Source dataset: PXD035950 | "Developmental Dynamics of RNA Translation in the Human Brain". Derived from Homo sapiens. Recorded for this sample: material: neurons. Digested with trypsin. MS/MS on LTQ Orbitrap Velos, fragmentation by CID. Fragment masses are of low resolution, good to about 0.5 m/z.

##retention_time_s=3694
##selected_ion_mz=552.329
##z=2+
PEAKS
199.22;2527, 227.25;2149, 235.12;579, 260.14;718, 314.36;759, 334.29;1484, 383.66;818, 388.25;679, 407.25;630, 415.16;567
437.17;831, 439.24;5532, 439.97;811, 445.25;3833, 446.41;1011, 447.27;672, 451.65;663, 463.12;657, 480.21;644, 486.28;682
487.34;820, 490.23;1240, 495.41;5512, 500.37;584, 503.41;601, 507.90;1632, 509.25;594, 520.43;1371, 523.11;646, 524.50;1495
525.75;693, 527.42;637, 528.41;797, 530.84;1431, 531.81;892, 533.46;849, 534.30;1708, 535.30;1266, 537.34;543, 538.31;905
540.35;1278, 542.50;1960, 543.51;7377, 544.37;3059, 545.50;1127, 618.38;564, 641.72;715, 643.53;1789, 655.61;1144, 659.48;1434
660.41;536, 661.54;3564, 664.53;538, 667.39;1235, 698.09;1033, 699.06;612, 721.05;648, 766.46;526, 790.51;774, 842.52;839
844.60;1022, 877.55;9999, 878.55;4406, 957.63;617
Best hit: IISM(+15.99)VVGQLK (99%)
Mods: oxidation on M4
Matched intensity: 51%
Backbone bonds with an ion: 8 of 9
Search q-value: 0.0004
Protein's organism: Homo sapiens
Neutral mass: 1102.643 Da
Ion assignments:
ion	m/z
a2	199.22
b2	227.25
y2	260.14
b3	314.36
y3	388.25
y8^2	439.24
y4	445.25
y4 isotope	446.41
y5-NH3	527.42
parent-H2O^2	543.51
y5	544.37
y5 isotope	545.50
y6	643.53
b6	659.48
b6 isotope	660.41
y7	790.51
b8	844.60
y8	877.55
y8 isotope	878.55
b9	957.63